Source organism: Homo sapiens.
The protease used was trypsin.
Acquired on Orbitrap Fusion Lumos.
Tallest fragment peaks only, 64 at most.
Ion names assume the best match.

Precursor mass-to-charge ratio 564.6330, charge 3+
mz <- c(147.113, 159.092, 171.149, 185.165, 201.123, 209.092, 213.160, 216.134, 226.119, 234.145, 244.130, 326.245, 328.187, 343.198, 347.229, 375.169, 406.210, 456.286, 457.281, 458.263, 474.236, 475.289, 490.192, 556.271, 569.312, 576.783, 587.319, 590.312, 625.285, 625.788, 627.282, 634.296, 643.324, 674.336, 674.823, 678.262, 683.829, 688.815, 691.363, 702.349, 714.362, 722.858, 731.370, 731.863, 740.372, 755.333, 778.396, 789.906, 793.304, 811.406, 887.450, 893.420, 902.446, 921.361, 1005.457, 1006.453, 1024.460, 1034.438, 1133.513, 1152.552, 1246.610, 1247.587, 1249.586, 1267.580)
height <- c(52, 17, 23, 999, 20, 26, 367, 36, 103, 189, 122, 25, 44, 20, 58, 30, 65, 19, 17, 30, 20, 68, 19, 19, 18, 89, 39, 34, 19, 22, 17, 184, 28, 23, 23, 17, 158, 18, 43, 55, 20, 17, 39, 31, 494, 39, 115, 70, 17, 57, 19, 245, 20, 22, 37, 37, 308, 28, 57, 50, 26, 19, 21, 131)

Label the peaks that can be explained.
147.113 y1; 185.165 a2; 201.123 internal IS; 213.160 b2; 216.134 y2-H2O; 234.145 y2; 244.130 internal DK; 326.245 b3; 328.187 internal LVD; 343.198 internal VDK; 347.229 y3; 375.169 internal DKM; 457.281 y4-H2O; 458.263 y4-NH3; 474.236 internal VDKM; 475.289 y4; 576.783 y10++; 590.312 y5; 625.285 y11-H2O++; 625.788 y11-NH3++; 634.296 y11++; 674.336 y6-NH3; 674.823 y12-H2O++; 683.829 y12++; 691.363 y6; 731.370 y13-H2O++; 731.863 y13-NH3++; 740.372 y13++; 778.396 y7; 789.906 y14++; 893.420 y8; 1006.453 y9-H2O; 1024.460 y9; 1152.552 y10; 1267.580 y11

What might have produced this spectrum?
LVLVDKMDSTDQISK (secure)

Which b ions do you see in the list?
b2 and b3.

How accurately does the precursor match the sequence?
The error is -2.3 ppm relative to the theoretical m/z of 564.6343.

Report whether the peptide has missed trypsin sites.
1 missed, following K6.